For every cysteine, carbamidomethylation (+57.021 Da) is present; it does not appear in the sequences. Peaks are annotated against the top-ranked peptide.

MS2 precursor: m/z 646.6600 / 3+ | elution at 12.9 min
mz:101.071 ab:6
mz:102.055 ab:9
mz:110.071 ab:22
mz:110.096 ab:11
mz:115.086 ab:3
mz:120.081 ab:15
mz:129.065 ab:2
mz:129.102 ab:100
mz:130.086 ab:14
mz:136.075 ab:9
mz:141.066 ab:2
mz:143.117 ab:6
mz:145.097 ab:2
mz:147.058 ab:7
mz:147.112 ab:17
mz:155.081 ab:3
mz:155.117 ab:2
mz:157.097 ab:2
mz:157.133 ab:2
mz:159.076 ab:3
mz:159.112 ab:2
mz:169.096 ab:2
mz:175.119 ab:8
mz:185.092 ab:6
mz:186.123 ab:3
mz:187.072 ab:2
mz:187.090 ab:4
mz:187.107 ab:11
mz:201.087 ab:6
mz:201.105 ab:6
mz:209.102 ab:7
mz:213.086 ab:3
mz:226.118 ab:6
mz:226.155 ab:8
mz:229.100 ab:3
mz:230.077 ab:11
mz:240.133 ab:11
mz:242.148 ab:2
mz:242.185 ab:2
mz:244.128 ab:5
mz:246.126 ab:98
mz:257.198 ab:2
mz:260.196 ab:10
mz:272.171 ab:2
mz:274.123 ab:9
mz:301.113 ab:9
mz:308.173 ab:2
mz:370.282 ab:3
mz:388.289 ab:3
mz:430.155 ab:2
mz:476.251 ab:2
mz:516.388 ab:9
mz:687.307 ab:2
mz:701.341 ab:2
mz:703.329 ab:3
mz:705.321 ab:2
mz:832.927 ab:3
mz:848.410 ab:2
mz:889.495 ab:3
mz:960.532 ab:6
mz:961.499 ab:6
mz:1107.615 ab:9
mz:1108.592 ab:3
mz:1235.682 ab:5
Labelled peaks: 147.11: y1 +K, 260.20: y2 +L, 388.29: y3 +K, 516.39: y4 +K, 889.50: y7 +EED, 960.53: y8 +A, 1107.62: y9 +F, 1235.68: y10 +K, 832.93: y14++, 274.12: b2 +(+43.01)-MV, 129.10: y1-H2O, 130.09: y1-NH3, 242.19: y2-H2O, 370.28: y3-H2O, 147.06: a1, 246.13: a2, 301.11: NDA internal, 430.16: NDAE internal, 476.25: AEKF internal, 102.06: imm. E, 120.08: imm. F
Ranking:
- (+43.01)-MVNDAEKFAEEDKKLK, probability 99%
Mods: carbamylation on the N-terminus
Molecular formula: C83H136N22O29S
Error: +0.9 ppm
Bonds covered: 9 of 15
From protein: Endoplasmic reticulum chaperone BiP (HSPA5, P11021)
Protein positions: 541-556
Taxon: Homo sapiens
Neutral mass: 1936.958 Da

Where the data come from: The sample is from Homo sapiens. The protease used was trypsin. Peptide fragmentation: HCD.